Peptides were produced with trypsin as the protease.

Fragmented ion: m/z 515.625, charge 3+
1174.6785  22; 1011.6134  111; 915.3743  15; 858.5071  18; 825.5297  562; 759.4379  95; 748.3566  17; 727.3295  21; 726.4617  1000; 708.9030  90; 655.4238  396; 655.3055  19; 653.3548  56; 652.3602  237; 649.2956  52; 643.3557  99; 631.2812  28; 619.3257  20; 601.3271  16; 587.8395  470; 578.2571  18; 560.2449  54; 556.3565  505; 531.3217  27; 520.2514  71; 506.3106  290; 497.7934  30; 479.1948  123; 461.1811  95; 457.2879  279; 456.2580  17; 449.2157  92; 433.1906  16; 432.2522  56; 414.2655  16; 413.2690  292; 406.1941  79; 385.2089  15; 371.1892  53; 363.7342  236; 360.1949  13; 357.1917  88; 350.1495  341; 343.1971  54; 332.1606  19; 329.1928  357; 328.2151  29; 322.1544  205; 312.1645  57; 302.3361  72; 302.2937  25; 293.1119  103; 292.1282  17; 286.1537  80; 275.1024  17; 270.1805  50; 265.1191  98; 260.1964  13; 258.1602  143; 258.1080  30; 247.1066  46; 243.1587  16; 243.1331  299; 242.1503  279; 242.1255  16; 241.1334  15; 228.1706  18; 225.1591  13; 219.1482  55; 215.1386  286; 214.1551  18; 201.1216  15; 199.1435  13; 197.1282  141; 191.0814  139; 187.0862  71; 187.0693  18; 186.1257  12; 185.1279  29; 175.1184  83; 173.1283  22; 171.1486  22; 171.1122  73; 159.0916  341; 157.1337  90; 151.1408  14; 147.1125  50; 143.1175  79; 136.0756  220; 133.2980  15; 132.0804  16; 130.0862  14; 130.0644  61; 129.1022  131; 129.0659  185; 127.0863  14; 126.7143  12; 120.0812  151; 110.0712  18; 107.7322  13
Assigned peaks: 175.1184 [y1 +R] | 329.1928 [y3 +PG] | 457.2879 [y4 +K] | 556.3565 [y5 +V] | 655.4238 [y6 +V] | 328.2151 [y6++] | 726.4617 [y7 +A] | 363.7342 [y7++] | 825.5297 [y8 +V] | 413.2690 [y8++] | 1011.6134 [y9 +W] | 506.3106 [y9++] | 1174.6785 [y10 +Y] | 587.8395 [y10++] | 652.3602 [y11++ +E] | 708.9030 [y12++ +L] | 129.0659 [b2 +GA] | 242.1503 [b3 +L] | 371.1892 [b4 +E] | 312.1645 [y3-NH3] | 497.7934 [y9-NH3++] | 643.3557 [y11-H2O++] | 214.1551 [a3] | 343.1971 [a4] | 143.1175 [internal-VA-CO] | 157.1337 [internal-AL-CO] | 171.1122 [internal-VA] | 171.1486 [internal-VV-CO] | 185.1279 [internal-AL] | 199.1435 [internal-VV] | 215.1386 [internal-LE-CO] | 228.1706 [internal-VK] | 243.1331 [internal-LE] | 258.1602 [internal-WV-CO] | 265.1191 [internal-EY-CO] | 270.1805 [internal-VAV] | 275.1024 [internal-EY-H2O] | 286.1537 [internal-WV] | 293.1119 [internal-EY] | 322.1544 [internal-YW-CO] | 350.1495 [internal-YW] | 357.1917 [internal-WVA] | 406.1941 [internal-LEY] | 449.2157 [internal-YWV] | 456.2580 [internal-WVAV] | 461.1811 [internal-EYW-H2O] | 479.1948 [internal-EYW] | 520.2514 [internal-YWVA] | 578.2571 [internal-EYWV] | 136.0756 [imm(Y)] | 159.0916 [imm(W)]
Interpretation: GALEYWVAVVKPGR
Confidence in the match: 99%
Modifications: none
Formula: C73H113N19O18
Calculated mass: 1543.8511 Da
Matched intensity: 83%